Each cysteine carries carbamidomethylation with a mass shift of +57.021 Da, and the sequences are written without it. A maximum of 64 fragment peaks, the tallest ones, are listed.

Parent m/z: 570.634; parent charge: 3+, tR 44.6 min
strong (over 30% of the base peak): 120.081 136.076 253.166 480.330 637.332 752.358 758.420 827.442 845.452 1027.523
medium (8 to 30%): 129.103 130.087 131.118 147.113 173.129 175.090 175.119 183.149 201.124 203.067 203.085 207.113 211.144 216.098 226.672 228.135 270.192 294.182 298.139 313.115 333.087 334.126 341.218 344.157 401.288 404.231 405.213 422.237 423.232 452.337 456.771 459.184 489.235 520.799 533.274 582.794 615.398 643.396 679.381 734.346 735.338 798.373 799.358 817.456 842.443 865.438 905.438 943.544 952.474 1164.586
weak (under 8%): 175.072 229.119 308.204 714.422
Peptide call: LRPIYDSLDSQQFK
Posterior probability: 99%
Other contenders: none
Modified residues: none
Formula: C77H120N20O24
Theoretical neutral mass: 1708.8784 Da
Matched intensity: 73%
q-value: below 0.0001
Residues the ladder does not order: L1-R2, P3-I4, S10-Q11
Fragment ions: y(6) (752.358), b(6) (758.420), Y immonium (136.076), b(7) (845.452), b(7)-H2O (827.442), b(4) (480.330), b(2)-NH3 (253.166), F immonium (120.081), y(5) (637.332), int(SL-CO) (173.129), b(2) (270.192), b(5) (643.396), int(PI-CO) (183.149), y(2) (294.182), b(3)-H2O^2 (175.119), y(3)-NH3 (405.213), int(PI) (211.144), a(4) (452.337), y(1)-H2O (129.103), y(1) (147.113), a(5) (615.398), y(4)-NH3 (533.274), int(SL) (201.124), y(7) (865.438), y(1)-NH3 (130.087), y(3)-H2O (404.231), int(PIYD) (489.235), y(6)-NH3 (735.338), y(3) (422.237), y(6)-H2O (734.346), int(DSQQ) (459.184), a(7) (817.456), int(DS) (203.067), b(7)^2 (423.232), int(SQQ) (344.157), int(SQ) (216.098), y(8) (952.474), int(LD) (229.119), int(DS-CO) (175.072)
Further peaks fit a co-eluting peptide: ICGDVHGQYYDLLR [z=3] - y(3) (401.288), y(5) (679.381), y(6) (842.443), y(8) (1027.523), y(9) (1164.586)

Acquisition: Proteins were proteolysed with trypsin. Fragmentation mode: HCD.